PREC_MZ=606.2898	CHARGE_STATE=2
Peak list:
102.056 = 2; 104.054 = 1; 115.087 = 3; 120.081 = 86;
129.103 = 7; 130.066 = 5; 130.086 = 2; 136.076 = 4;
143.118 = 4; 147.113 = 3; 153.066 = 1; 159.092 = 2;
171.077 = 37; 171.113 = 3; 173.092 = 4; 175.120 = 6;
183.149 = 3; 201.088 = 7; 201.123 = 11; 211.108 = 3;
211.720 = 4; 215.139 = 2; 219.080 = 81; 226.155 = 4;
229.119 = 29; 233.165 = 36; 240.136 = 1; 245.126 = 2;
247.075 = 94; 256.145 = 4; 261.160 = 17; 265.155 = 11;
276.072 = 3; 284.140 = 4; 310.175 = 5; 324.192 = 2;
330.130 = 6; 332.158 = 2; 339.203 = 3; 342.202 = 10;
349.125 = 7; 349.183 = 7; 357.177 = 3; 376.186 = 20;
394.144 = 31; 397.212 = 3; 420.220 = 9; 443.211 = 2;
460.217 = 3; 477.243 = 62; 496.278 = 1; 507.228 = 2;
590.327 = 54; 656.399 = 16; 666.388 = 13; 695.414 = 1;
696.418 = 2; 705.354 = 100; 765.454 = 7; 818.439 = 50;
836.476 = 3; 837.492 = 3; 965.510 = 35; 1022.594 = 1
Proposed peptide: DMFIDIGASSR, probability 0.99
Modified residues: none; Chemical formula: C51H82N14O18S; Mass error: -0.1 ppm; Explained intensity: 80%; Backbone bonds with an ion: 8 of 10; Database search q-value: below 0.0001; Protein match: Putative aminopeptidase YsdC (ysdC, P94521); Residues whose order the peaks leave open: D1-M2
Peak identities:
y7: 705.354
b2: 247.075
imm F: 120.081
a2: 219.080
y5: 477.243
y6: 590.327
y8: 818.439
internal FI-CO: 233.165
y9: 965.510
b3: 394.144
internal ID: 229.119
internal FID: 376.186
internal FI: 261.160
internal ID-CO: 201.123
internal IDI: 342.202
y4: 420.220
y3: 349.183
y1: 175.120
internal IG-CO: 143.118
y5-NH3: 460.217
internal DIGA: 357.177
internal IG: 171.113
b4: 507.228
y2-NH3: 245.126
y3-NH3: 332.158
imm M: 104.054

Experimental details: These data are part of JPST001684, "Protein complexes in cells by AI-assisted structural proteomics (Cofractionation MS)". The analysed material came from Bacillus subtilis subsp. subtilis str. 168. Conditions of this sample: strain: 168. Peptides were produced with trypsin as the protease. For these measurements the instrument was Q Exactive.